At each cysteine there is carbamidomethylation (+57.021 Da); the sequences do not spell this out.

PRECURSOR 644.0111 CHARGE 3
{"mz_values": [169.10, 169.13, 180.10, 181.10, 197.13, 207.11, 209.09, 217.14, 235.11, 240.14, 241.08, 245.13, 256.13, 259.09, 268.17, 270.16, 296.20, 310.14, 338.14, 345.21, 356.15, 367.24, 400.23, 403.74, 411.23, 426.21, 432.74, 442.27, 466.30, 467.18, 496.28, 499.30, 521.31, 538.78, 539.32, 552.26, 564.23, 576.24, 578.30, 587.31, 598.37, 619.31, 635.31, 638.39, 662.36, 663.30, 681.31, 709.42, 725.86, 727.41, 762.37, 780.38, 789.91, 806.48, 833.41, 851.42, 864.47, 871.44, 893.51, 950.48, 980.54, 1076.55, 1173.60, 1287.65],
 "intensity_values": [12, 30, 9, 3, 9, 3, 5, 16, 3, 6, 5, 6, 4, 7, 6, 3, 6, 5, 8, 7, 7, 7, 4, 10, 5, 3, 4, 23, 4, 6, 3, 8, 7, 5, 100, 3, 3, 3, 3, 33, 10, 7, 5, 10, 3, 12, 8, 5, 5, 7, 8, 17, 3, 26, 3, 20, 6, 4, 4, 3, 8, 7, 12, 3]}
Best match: EPEEPVVAVSSPAVPPPTK, very high
Mods: none | Elemental formula: C87H140N20O29 | Calculated monoisotopic mass: 1929.0095 Da | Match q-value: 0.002 | Species: Homo sapiens | Precursor neutral mass: 1929.011 Da | Termini: one end was not made by the enzyme
Matched peaks: 345.21: y3, 442.27: y4, 539.32: y5, 270.16: y5^2, 638.39: y6, 709.42: y7, 806.48: y8, 403.74: y8^2, 893.51: y9, 980.54: y10, 356.15: b3, 681.31: b6, 780.38: b7, 851.42: b8, 950.48: b9, 521.31: y5-H2O, 209.09: b2-H2O, 338.14: b3-H2O, 467.18: b4-H2O, 564.23: b5-H2O, 663.30: b6-H2O, 762.37: b7-H2O, 833.41: b8-H2O, 169.10: internal PA, 169.13: internal PV-CO, 197.13: internal PV, 241.08: internal EE-H2O, 256.13: internal SPA, 259.09: internal EE, 268.17: internal PAV, 296.20: internal PVV, 367.24: internal PVVA, 466.30: internal PVVAV

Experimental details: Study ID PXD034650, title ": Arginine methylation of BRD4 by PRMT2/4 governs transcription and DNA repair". Source species: Homo sapiens. Conditions of this sample: strain: HEK293T; material: Myc-BRD4 immunoprecipitate gel band; genotype: overexpression of Myc-BRD4. Protease for the digest: trypsin. Fragmentation by HCD; spectra measured on Orbitrap Fusion Lumos.